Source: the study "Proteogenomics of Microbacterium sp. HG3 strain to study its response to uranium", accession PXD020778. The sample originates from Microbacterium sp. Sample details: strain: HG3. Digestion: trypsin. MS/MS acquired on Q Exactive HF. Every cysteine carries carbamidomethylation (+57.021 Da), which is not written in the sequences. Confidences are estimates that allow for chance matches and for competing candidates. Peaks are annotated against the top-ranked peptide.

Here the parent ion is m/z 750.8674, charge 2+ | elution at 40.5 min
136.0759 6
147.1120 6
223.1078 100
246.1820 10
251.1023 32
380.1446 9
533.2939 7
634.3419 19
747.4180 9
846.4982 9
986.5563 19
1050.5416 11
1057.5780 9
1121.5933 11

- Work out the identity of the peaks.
  223.1078 = a2, 251.1023 = b2, 986.5563 = y10-CH4SO, 634.3419 = y6, 1121.5933 = y11, 1050.5416 = y10, 246.1820 = y2, 846.4982 = y8, 380.1446 = b3, 747.4180 = y7, 533.2939 = y5, 136.0759 = immonium Y, 147.1120 = y1

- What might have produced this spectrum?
  SYEAGM(ox)VLTGTEVK - 0.99

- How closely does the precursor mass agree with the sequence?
  theoretical_mz=750.8662; error=+1.7 ppm.